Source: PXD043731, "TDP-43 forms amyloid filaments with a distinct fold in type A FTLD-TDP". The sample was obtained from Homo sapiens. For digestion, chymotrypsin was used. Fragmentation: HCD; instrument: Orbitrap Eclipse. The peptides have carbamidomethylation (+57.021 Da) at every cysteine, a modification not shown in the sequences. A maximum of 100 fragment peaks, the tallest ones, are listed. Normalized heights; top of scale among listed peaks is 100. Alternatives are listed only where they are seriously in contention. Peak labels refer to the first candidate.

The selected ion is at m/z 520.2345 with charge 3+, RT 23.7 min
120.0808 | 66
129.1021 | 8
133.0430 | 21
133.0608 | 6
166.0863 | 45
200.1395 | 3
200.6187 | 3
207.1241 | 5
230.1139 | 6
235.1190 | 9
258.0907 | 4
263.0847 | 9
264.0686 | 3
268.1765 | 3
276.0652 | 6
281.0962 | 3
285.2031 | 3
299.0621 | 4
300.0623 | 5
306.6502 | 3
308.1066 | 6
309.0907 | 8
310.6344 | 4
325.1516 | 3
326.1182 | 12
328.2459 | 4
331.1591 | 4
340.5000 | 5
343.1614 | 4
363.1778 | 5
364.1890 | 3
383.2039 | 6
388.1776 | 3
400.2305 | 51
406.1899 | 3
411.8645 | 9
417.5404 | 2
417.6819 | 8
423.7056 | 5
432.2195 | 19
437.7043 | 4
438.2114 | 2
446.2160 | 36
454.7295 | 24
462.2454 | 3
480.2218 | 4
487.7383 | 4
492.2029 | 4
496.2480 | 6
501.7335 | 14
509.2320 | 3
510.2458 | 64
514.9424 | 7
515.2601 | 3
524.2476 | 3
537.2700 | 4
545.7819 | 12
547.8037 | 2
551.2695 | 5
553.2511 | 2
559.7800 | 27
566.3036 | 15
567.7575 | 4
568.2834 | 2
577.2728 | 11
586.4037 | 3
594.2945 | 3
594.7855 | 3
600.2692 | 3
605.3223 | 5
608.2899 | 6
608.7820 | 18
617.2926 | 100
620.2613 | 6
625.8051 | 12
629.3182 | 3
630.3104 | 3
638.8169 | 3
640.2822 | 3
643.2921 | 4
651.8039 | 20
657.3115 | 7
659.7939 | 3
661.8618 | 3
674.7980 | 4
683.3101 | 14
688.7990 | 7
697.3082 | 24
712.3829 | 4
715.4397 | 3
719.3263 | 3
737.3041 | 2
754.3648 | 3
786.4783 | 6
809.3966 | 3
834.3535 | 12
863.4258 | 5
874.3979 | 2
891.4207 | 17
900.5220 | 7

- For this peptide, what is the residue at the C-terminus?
  F, phenylalanine.

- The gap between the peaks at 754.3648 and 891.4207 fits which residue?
  It works out to 137.0559, which fits histidine (H) (residue mass 137.0589).

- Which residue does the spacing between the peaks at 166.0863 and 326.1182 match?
  With a residue mass of 160.0306, cysteine (C) with carbamidomethylation matches the gap of 160.0319.

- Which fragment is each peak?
  b10++ = 617.2926; imm(F) = 120.0808; b8++ = 510.2458; b3+ = 400.2305; y1+ = 166.0863; b7++ = 446.2160; b9++ = 559.7800; b11++ = 697.3082; imm(C(cam)) = 133.0430; b10-NH3++ = 608.7820; b7+ = 891.4207; b8-NH3++ = 501.7335; y2+ = 326.1182; internal PHQVD = 577.2728; internal PH = 235.1190; b5+ = 657.3115; b11-NH3++ = 688.7990; b10-H2O++ = 608.2899; b3-NH3+ = 383.2039; y2-H2O+ = 308.1066; internal DC = 276.0652; internal PCPHQ = 620.2613; internal PHQ = 363.1778; a7+ = 863.4258; internal PH-CO = 207.1241; b9-NH3++ = 551.2695; internal QVD = 343.1614; internal PCPH = 492.2029; internal PC = 258.0907; internal HQVD = 480.2218; b7-NH3++ = 437.7043; internal PCPHQV = 719.3263; b2+ = 285.2031; b6+ = 754.3648; a5+ = 629.3182; b2-NH3+ = 268.1765; internal PHQV = 462.2454; b5-NH3+ = 640.2822; b3++ = 200.6187; b7-NH3+ = 874.3979; internal PHQVDC = 737.3041

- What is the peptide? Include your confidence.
  KRDPCPHQVDCF, probability 0.99

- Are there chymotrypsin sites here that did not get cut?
  None were missed.

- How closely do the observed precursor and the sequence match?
  With a calculated m/z of 520.2345, the error comes to 0.0 ppm.